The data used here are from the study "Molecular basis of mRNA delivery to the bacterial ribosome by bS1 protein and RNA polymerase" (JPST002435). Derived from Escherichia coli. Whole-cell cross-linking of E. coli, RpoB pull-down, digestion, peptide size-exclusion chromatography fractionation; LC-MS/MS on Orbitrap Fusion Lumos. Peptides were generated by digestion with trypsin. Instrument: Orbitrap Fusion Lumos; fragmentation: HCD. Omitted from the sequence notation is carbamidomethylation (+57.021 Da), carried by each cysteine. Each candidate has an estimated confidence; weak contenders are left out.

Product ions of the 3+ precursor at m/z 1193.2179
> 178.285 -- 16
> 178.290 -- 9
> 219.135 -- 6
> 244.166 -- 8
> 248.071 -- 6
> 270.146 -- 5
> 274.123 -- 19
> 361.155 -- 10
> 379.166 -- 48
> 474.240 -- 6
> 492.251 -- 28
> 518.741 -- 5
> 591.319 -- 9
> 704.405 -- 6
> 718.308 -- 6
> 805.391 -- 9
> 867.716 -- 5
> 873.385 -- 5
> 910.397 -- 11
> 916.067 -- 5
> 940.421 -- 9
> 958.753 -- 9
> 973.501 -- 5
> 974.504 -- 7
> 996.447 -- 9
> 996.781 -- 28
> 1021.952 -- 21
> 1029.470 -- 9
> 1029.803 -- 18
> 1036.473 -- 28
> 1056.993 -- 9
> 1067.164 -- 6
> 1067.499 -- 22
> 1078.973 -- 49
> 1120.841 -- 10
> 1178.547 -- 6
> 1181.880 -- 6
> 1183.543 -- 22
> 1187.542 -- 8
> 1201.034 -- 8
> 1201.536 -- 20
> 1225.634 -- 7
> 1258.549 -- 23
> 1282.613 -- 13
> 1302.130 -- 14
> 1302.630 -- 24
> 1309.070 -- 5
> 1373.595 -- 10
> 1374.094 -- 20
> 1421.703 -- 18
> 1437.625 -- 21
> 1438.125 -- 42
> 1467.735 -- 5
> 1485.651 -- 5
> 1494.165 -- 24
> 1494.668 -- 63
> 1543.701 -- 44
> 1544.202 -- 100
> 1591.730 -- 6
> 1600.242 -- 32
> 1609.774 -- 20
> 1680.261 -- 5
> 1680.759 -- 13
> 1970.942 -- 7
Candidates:
#1 FALFDDERYAEAQHDAYNPFDTEQLVICSL | probable, 90%
PTMs: only the fixed ones
Molecular formula: C160H229N39O53S
Precursor error: +4.9 ppm
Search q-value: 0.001
From protein: RNA polymerase-associated protein RapA (rapA, P60241)
Residues: 227-256
Organism: Escherichia coli
Precursor neutral mass: 3576.632 Da
Residues the ladder does not order: F1-A16, P19-F20, S29-L30
Annotation: {"b26^2 M+1": 1544.202, "b25^2 M+1": 1494.668, "b18^2": 1078.973, "y3": 379.166, "b26^2": 1543.701, "b24^2 M+1": 1438.125, "b27^2": 1600.242, "y4": 492.251, "b25^2": 1494.165, "b21^2": 1258.549, "b17^2": 1021.952, "b24^2": 1437.625, "b23^2 M+1": 1374.094, "b20^2 M+1": 1201.536, "y12": 1421.703, "b28^2 M+1": 1680.759, "b23^2": 1373.595, "y3-H2O": 361.155, "y5": 591.319, "b16^2": 940.421, "p-NH3^3": 1187.542, "b20^2": 1201.034, "y2": 219.135, "internal PFDTEQ": 718.308, "y6": 704.405, "b27-NH3^2": 1591.730, "y4-H2O": 474.240, "b22^2": 1309.070, "b28^2": 1680.261, "b25-NH3^2": 1485.651}